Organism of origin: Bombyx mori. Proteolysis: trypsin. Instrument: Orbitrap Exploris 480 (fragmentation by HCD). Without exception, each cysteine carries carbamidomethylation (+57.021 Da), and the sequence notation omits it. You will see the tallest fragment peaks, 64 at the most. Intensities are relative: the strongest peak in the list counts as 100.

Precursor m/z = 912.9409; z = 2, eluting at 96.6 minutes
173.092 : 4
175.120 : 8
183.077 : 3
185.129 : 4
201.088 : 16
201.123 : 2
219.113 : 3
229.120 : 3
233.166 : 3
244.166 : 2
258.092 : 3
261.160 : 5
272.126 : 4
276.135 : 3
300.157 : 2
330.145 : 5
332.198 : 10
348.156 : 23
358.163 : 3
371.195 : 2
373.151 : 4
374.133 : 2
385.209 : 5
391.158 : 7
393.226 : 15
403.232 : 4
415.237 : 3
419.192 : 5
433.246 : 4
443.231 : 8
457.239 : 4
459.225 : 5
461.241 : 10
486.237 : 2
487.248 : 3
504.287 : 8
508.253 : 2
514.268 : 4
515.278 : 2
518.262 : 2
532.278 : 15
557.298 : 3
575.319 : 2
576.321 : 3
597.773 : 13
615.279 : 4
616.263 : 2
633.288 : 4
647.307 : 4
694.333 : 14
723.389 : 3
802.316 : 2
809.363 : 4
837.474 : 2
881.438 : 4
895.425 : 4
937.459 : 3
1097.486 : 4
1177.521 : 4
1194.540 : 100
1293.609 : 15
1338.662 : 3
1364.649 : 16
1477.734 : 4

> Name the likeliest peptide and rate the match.
EAFLAVPCKDWDAFR
Confidence in the match: almost certain, 99%

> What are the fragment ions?
y9 = 1194.540; b3 = 348.156; y11 = 1364.649; b2 = 201.088; b5 = 532.278; y10 = 1293.609; y3 = 393.226; y5 = 694.333; y9^2+ = 597.773; int(AFL) = 332.198; b4 = 461.241; y1 = 175.120; b4-H2O = 443.231; a5 = 504.287; b3-H2O = 330.145; int(FL) = 261.160; y6 = 809.363; b5-H2O = 514.268; int(AFLA) = 403.232; y8 = 1097.486; int(LA) = 185.129; y12 = 1477.734; y9-NH3 = 1177.521; int(WDA) = 373.151; a4 = 433.246; a2 = 173.092; y10^2+ = 647.307; y7 = 937.459; b2-H2O = 183.077; int(FL-CO) = 233.166; int(PC) = 258.092; int(AF) = 219.113; int(PCKDWD) = 802.316; y4 = 508.253